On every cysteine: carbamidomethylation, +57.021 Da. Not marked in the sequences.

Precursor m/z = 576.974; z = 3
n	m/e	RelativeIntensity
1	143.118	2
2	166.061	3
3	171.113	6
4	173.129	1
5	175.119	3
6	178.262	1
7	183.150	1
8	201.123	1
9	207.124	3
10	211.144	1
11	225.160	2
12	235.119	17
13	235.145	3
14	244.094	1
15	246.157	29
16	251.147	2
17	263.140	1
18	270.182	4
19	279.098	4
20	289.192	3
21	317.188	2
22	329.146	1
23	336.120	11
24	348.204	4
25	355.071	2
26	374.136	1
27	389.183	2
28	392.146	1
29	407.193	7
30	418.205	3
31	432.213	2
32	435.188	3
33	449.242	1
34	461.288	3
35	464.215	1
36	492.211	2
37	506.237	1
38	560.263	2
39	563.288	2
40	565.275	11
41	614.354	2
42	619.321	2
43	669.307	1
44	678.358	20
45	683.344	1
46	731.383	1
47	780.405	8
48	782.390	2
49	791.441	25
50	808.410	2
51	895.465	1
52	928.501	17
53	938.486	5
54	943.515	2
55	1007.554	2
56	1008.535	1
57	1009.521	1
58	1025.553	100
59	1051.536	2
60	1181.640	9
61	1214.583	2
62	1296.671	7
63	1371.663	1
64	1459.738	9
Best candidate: LGVYDGVPHLIFGDAR
Certainty: 99%
Elemental formula: C80H121N21O22; Matched intensity: 79%; Cleavages seen: 13 of 15; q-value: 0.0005; Source protein: MCG1035416 (mCG_1035416, A0ABJ3HKR0); Neutral mass: 1727.900 Da
Annotation: 1025.553 -> y9; 246.157 -> y2; 791.441 -> y7; 678.358 -> y6; 235.119 -> internal PH; 928.501 -> y8; 565.275 -> y5; 336.120 -> internal YDG; 1459.738 -> y13; 1181.640 -> y11; 1296.671 -> y12; 171.113 -> b2; 279.098 -> internal YD; 270.182 -> b3; 348.204 -> internal PHL; 461.288 -> internal PHLI; 435.188 -> internal GVYD; 235.145 -> internal VY-CO; 175.119 -> y1; 418.205 -> y4; 207.124 -> internal PH-CO; 143.118 -> a2; 808.410 -> y15++; 1008.535 -> y9-NH3; 263.140 -> internal VY; 244.094 -> internal GDA

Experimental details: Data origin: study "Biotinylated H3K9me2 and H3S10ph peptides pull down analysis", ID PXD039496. The sample material stems from Mus musculus. Sample details: strain: EGFP-SSC cell line; material: spermatogonial stem cell lysate; time: 48 h differentiation co-culture; extract: biotin-streptavidin peptide pull-down, on-bead digest. Digestion enzyme: trypsin. Acquired on Orbitrap Fusion Lumos. Fragment peaks have been charge-reduced to 1+ wherever their charge could be determined.